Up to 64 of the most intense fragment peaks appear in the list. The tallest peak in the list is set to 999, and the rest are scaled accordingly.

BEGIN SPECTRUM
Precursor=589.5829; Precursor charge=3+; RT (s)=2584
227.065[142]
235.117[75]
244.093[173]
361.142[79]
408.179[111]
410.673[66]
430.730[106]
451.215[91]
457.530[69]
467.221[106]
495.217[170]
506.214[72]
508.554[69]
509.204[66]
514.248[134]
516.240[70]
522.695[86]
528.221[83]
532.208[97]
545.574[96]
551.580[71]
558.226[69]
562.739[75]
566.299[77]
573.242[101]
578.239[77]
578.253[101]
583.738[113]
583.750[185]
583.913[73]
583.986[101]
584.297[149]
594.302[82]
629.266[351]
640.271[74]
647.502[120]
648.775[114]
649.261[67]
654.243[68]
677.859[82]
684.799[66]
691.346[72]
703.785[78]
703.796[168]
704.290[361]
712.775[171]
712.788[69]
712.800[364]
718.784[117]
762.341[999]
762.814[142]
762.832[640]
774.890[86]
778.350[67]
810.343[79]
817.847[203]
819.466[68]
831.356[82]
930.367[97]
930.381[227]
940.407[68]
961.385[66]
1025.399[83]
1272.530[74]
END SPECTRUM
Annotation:
y4 514.248
y5 629.266
y6++ 408.179
y7 930.367
y9++ 583.750
y11++ 712.800
y12++ 762.341
b2 244.093
y2-H2O 235.117
y8-H2O++ 506.214
y11-H2O++ 703.796
y11-NH3++ 704.290
y13-NH3++ 817.847
b2-NH3 227.065
b6-NH3++ 361.142
b7-NH3++ 410.673
parent-NH3+++ 583.913
Call: DQVEEHVDWDNFPH - 99%
Error: -3.6 ppm
Intensity explained: 43%
Taxon: Candidatus Lokiarchaeum
Neutral mass: 1765.727 Da
Order not fixed by the main ion series: D1-Q2, H6-V7, N11-H14

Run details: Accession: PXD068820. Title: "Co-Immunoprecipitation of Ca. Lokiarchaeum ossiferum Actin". The biological material was derived from Candidatus Lokiarchaeum ossiferum. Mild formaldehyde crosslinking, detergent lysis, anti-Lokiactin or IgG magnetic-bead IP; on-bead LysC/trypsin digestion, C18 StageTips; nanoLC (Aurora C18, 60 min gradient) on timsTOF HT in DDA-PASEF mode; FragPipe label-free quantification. The sample: material: formaldehyde-crosslinked cell lysate; treatment: anti-Lokiactin antibody pull-down; extract: immunoprecipitation, on-bead digest. The proteins had been digested by trypsin. For these measurements the instrument was timsTOF HT.